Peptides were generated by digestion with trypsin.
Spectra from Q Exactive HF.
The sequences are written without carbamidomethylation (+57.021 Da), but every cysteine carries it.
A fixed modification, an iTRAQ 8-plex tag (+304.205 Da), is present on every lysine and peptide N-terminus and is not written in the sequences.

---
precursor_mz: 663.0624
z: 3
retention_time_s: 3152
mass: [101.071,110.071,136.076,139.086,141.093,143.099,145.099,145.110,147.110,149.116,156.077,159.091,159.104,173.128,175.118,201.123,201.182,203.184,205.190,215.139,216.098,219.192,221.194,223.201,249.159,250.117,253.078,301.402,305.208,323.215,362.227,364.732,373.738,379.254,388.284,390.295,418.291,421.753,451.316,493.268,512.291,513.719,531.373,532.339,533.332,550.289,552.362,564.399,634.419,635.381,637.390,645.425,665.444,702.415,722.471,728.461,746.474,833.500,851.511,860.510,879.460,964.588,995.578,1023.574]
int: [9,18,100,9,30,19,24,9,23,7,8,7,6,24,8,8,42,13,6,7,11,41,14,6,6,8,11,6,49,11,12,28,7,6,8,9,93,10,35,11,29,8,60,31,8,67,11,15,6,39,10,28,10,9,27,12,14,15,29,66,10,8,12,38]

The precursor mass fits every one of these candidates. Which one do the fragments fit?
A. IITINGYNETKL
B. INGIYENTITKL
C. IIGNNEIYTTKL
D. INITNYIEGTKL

It is D, INITNYIEGTKL. Matched b and y ions stand at 4 for A, 4 for B, 4 for C and 11 for D.

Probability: 99%
Peak identities: 564.399: y2; 665.444: y3; 722.471: y4; 851.511: y5; 964.588: y6; 418.291: b1; 532.339: b2; 645.425: b3; 746.474: b4; 860.510: b5; 1023.574: b6; 833.500: y5-H2O; 728.461: b4-H2O; 390.295: a1; 995.578: a6; 136.076: immonium Y